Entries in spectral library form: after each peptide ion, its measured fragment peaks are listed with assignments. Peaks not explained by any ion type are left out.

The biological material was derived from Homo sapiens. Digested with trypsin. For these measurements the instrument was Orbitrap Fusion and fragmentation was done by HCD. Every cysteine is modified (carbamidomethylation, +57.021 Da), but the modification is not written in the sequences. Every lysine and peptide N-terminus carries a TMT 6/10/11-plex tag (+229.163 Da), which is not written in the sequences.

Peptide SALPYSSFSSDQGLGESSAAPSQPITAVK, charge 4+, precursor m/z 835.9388
120.080 458 imm F
157.096 53 internal PS-CO
167.081 48 internal PS-H2O
183.149 246 internal LP-CO
185.091 96 internal PS
186.086 41 internal QG
187.071 103 internal GE
211.144 110 internal LP
230.170 448 whole tag
235.107 50 internal SF
244.092 69 internal DQ
294.180 42 internal PIT-H2O
295.139 224 internal PSQ-H2O
312.192 56 internal PIT
313.150 250 internal PSQ
317.201 48 b_1
376.275 497 y_1
383.229 53 internal PITA
388.238 236 b_2
429.285 78 y_6²⁺
473.327 101 a_3
475.343 386 y_2
484.310 50 y_7-H2O²⁺
501.322 999 b_3
546.380 351 y_3
647.427 686 y_4
733.447 60 a_5
760.516 110 y_5
761.435 263 b_5
830.459 57 b_6-H2O
848.471 212 b_6
857.564 861 y_6
917.492 214 b_7-H2O
935.502 225 b_7
968.602 44 y_7-NH3
1054.582 58 a_8
1064.557 62 b_8-H2O
1082.571 170 b_8
1169.703 297 y_9
1371.665 124 b_11
1556.744 50 b_13
P(correct): 99%

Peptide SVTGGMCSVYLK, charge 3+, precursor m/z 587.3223
133.043 225 imm C(cam)
136.076 429 imm Y
230.170 550 whole tag
317.203 53 b_1
376.275 961 y_1
416.272 85 b_2
489.359 497 y_2
517.318 117 b_3
574.339 113 b_4
631.361 999 b_5
652.421 656 y_3
734.402 161 a_6
751.495 68 y_4
762.400 306 b_6
838.526 72 y_5
981.467 38 a_8
991.452 204 b_8-H2O
1009.461 108 b_8
P(correct): 99%

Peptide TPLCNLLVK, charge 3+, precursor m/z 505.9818
133.042 328 imm C(cam)
230.169 417 whole tag
275.080 80 internal CN
303.220 73 a_1
331.216 344 b_1
376.275 788 y_1
475.342 999 y_2
513.362 98 a_3
541.353 519 b_3
588.427 415 y_3
701.382 210 b_4
787.428 69 a_5
815.418 435 b_5
928.515 60 b_6
P(correct): 99%